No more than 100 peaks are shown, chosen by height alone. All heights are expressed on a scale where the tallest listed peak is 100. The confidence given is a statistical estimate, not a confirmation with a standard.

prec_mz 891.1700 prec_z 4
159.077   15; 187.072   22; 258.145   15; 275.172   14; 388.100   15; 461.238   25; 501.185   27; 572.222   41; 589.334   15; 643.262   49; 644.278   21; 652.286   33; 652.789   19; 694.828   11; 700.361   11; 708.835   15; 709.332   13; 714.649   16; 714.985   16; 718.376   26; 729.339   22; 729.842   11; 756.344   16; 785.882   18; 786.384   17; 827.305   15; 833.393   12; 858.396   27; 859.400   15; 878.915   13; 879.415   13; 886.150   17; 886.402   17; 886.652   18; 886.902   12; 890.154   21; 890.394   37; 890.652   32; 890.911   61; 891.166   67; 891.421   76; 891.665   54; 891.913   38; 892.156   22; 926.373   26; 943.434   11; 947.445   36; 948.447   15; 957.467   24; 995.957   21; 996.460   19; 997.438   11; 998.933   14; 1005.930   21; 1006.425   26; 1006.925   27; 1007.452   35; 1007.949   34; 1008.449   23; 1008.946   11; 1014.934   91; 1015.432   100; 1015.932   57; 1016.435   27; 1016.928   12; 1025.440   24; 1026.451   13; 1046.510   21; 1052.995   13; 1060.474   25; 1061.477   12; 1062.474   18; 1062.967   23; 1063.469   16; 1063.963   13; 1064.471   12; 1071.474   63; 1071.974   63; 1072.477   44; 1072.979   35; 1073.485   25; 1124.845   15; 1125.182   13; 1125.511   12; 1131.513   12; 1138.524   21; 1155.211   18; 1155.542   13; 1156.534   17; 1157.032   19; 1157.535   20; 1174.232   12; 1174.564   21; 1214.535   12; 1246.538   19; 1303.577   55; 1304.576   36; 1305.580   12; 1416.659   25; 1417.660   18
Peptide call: (+42.01)-EGTLREDVC(+57.02)ADGLLGEEQMIEQVNDEKGEQK
Estimated confidence: 90%
Modifications: acetylation on the N-terminus and carbamidomethylation on C9; Explained intensity: 19%; Bond coverage: 8 of 30; Order not fixed by the main ion series: E1-L14, G15-Q22, G28-E29, Q30-K31
Peaks accounted for: y_2-NH3 at 258.145, y_2 at 275.172, y_4 at 461.238, y_5 at 589.334, y_6-H2O at 700.361, y_6 at 718.376, y_7 at 833.393, precursor^4 at 891.166, precursor^4 13C at 891.421, precursor^4 13C2 at 891.665, precursor^4 13C3 at 891.913, y_8 at 947.445, y_8 13C at 948.447, y_17^2 at 995.957, y_17^2 13C at 996.460, y_9 at 1046.510

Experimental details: In terms of species, the sample is from Homo sapiens. Tandem mass spectra were obtained by HCD.